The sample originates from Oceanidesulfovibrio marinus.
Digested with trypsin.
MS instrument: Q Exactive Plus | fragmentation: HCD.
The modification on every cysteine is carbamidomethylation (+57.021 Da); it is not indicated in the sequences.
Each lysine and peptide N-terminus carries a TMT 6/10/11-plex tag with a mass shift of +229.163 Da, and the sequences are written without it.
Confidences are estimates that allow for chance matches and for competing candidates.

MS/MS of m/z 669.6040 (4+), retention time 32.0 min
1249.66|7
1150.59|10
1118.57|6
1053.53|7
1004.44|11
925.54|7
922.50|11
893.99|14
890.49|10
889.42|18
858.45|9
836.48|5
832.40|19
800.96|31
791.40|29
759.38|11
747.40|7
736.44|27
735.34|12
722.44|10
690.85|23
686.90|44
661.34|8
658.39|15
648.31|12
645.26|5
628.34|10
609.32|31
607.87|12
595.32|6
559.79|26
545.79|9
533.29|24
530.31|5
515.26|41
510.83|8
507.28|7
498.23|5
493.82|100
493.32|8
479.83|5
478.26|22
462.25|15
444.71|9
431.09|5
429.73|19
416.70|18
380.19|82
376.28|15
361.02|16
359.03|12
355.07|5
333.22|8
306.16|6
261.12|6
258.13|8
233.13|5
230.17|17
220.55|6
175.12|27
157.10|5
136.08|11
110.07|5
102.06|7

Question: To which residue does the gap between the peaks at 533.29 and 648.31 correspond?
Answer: The spacing of 115.02 matches aspartate (D), whose residue mass is 115.03.

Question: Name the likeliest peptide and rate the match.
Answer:
- GGSVVKPMTGVEADGPSDAGVMR (prob. 99%)

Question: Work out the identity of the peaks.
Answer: b6++ at 493.82; b10++ at 686.90; b12++ at 800.96; y1 at 175.12; b11++ at 736.44; y5 at 533.29; y8 at 832.40; y8++ at 416.70; y9 at 889.42; cleaved tag at 230.17; y4 at 462.25; b9++ at 658.39; b14++ at 893.99; b8++ at 607.87; y7 at 735.34; y6 at 648.31; y10 at 1004.44; b15++ at 922.50; imm(E) at 102.06; y2 at 306.16; b4 at 530.31; int. GV at 157.10; b13++ at 836.48

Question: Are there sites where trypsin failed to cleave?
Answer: Zero.

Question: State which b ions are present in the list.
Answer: b4, b6, b8, b9, b10, b11, b12, b13, b14 and b15.

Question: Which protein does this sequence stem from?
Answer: Phosphoribosylformylglycinamidine synthase subunit PurL (purL, A0ABX6NF98), residues 668 to 690.